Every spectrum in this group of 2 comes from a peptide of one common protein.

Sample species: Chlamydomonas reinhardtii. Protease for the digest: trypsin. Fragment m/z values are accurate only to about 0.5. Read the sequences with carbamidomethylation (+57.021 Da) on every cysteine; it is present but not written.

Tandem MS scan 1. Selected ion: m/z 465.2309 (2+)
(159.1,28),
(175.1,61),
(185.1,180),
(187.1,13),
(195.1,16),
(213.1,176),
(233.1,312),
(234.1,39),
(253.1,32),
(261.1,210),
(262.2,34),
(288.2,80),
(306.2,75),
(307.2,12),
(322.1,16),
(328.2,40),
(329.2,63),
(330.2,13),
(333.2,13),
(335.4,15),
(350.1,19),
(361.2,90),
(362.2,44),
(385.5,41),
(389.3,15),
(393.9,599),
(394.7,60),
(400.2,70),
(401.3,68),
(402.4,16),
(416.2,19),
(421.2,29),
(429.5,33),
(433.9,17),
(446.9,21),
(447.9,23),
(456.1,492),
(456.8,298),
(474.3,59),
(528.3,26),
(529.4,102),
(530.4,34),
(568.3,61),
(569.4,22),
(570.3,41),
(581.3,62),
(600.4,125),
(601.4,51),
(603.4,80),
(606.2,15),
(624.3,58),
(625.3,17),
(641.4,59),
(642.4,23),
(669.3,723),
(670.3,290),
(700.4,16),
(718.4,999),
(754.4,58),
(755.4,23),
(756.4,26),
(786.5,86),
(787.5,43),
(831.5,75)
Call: FITFDMR, probability 95%
Labelled peaks:
175.1 y1
306.2 y2
421.2 y3
568.3 y4
669.3 y5
261.1 b2
362.2 b3
624.3 b5
755.4 b6
288.2 y2-H2O
233.1 a2
456.1 prec-H2O^2
569.4 y4+i
625.3 b5+i
670.3 y5+i

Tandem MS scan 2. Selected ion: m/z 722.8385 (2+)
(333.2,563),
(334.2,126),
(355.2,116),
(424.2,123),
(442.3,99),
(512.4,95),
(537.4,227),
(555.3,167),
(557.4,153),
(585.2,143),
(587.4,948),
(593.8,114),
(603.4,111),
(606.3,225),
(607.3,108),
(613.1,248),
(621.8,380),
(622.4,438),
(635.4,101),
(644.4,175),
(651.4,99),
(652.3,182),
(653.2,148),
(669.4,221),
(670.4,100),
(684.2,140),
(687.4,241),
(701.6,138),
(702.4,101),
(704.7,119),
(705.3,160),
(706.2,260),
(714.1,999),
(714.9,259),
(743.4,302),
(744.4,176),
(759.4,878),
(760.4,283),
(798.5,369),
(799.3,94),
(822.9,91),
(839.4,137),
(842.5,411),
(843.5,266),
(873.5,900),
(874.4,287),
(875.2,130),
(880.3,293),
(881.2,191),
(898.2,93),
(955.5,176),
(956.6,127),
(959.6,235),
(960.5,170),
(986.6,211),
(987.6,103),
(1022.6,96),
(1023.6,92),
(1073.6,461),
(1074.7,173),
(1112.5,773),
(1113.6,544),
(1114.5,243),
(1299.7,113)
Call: SDEGTIVHTGDWK, probability 99%
Labelled peaks:
333.2 y2
606.3 y5
743.4 y6
842.5 y7
955.5 y8
1113.6 y10
557.4 y10^2
621.8 y11^2
603.4 b6
839.4 b8
1112.5 b11
585.2 b6-H2O
714.1 prec-H2O^2
607.3 y5+i
744.4 y6+i
843.5 y7+i
956.6 y8+i
1114.5 y10+i

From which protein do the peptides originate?
Chloroplast RNase J variant 1 (RNJ1, B2YFW5).

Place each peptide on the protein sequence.
FITFDMR (231-237), SDEGTIVHTGDWK (266-278).

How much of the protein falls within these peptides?
covered=20; length=920 residues; coverage=2%